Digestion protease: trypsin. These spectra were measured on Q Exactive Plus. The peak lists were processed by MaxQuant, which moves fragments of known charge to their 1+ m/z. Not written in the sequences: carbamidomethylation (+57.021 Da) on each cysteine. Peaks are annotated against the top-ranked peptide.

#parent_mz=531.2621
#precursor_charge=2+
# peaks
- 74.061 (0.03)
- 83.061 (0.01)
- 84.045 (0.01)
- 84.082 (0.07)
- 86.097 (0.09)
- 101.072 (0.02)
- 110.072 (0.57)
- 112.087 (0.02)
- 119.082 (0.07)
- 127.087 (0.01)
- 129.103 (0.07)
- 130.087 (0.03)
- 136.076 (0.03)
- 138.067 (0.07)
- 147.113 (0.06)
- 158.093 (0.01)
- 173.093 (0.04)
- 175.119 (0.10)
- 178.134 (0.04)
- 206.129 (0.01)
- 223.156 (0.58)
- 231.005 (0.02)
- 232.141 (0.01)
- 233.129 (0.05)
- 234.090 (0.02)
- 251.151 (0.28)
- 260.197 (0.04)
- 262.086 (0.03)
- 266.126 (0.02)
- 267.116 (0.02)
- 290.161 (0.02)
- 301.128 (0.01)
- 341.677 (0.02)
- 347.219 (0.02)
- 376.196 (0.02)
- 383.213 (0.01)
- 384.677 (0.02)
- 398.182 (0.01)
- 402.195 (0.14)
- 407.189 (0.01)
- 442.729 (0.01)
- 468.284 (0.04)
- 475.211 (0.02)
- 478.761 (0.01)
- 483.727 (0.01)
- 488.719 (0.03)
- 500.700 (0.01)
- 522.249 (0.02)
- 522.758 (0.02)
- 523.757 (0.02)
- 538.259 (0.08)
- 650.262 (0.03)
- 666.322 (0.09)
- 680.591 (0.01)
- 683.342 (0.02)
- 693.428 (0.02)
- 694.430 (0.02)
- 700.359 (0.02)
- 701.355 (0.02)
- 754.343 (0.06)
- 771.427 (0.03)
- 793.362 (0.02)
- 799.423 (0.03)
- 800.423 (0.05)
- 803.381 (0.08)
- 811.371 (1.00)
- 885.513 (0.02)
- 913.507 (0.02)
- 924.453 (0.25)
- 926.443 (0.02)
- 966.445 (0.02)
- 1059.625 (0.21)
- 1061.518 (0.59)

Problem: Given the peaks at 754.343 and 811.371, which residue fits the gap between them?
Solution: The difference is 57.028, which corresponds to glycine (G), residue mass 57.021.

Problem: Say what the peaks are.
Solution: 175.119 -> y(1), 232.141 -> y(2), 376.196 -> y(4), 754.343 -> y(7), 811.371 -> y(8), 924.453 -> y(9), 251.151 -> b(2), 158.093 -> y(1)-17, 793.362 -> y(8)-18, 290.161 -> b(3)-18, 223.156 -> a(2), 1061.518 -> parent, 84.045 -> imm Q-17, 86.097 -> imm L/I, 101.072 -> imm Q, 110.072 -> imm H, 112.087 -> imm R-17, 136.076 -> imm Y

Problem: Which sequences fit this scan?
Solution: HIGSQYGSGR - 0.99